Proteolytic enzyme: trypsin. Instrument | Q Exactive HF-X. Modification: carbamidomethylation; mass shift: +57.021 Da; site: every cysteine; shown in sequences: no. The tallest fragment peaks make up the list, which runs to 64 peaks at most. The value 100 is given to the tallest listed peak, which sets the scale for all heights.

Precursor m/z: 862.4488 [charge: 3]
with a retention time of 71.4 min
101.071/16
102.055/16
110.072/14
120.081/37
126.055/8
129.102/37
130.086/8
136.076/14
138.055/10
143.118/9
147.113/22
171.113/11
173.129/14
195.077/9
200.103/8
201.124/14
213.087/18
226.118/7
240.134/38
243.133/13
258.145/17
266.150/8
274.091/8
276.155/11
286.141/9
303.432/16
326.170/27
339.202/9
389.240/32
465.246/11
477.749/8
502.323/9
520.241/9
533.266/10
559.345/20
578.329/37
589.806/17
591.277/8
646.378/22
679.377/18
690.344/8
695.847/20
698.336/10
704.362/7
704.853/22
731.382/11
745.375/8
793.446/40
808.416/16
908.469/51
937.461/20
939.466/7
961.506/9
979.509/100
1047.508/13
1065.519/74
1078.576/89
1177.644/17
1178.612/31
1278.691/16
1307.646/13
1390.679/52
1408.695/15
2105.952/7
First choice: (pyro)-QKPQITEEQLETVVADFSGLLEK
Chance of being right: 0.99
Elemental formula: C115H185N27O40
Monoisotopic mass: 2584.3272 Da
Precursor error: -1.0 ppm
Bonds covered: 20 of 22
Precursor neutral mass: 2584.325 Da
Matched peaks:
101.071/16 Q immonium
102.055/16 E immonium
110.072/14 n/a
120.081/37 F immonium
126.055/8 n/a
129.102/37 y1-H2O
130.086/8 y1-NH3
136.076/14 n/a
138.055/10 n/a
143.118/9 internal VA-CO
147.113/22 y1
171.113/11 internal VA
173.129/14 internal TV-CO
195.077/9 n/a
200.103/8 n/a
201.124/14 internal TV
213.087/18 n/a
226.118/7 internal PQ
240.134/38 b2
243.133/13 internal LE
258.145/17 y2-H2O
266.150/8 n/a
274.091/8 n/a
276.155/11 y2
286.141/9 internal VAD
303.432/16 n/a
326.170/27 n/a
339.202/9 internal PQI
389.240/32 y3
465.246/11 b4
477.749/8 n/a
502.323/9 y4
520.241/9 n/a
533.266/10 b9^2+
559.345/20 y5
578.329/37 b5
589.806/17 b10^2+
591.277/8 n/a
646.378/22 y6
679.377/18 b6
690.344/8 n/a
695.847/20 b12-H2O^2+
698.336/10 internal PQITEE
704.362/7 n/a
704.853/22 b12^2+
731.382/11 n/a
745.375/8 b13-H2O^2+
793.446/40 y7
808.416/16 b7
908.469/51 y8
937.461/20 b8
939.466/7 n/a
961.506/9 y9-H2O
979.509/100 y9
1047.508/13 b9-H2O
1065.519/74 b9
1078.576/89 y10
1177.644/17 y11
1178.612/31 b10
1278.691/16 y12
1307.646/13 b11
1390.679/52 b12-H2O
1408.695/15 b12
2105.952/7 n/a